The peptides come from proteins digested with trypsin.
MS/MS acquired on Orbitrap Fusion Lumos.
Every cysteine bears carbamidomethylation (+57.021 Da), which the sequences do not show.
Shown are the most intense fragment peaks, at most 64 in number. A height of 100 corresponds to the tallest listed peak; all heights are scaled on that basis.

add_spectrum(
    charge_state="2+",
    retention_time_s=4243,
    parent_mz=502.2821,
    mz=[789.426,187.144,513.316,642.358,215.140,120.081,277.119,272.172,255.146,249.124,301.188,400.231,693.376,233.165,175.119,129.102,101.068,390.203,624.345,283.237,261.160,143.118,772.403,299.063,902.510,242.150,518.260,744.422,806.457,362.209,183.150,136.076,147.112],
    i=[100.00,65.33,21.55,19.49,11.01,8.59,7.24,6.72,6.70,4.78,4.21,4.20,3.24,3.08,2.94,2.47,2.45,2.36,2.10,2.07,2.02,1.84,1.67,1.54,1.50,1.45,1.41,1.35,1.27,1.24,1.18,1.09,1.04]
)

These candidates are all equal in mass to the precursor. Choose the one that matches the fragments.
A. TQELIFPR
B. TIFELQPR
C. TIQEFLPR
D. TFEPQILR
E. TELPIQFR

B, i.e. TIFELQPR. The matched b and y ions number 3 for A, 9 for B, 5 for C, 3 for D and 2 for E.

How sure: 99%
Interpreted peaks:
120.08  immonium F
175.12  y1
187.14  a2
215.14  b2
233.17  internal-IF-CO
242.15  internal-LQ
249.12  internal-FE-CO
255.15  y2-NH3
261.16  internal-IF
272.17  y2
277.12  internal-FE
362.21  b3
390.20  internal-IFE
400.23  y3
513.32  y4
518.26  internal-FELQ
624.35  y5-H2O
642.36  y5
772.40  y6-NH3
789.43  y6
902.51  y7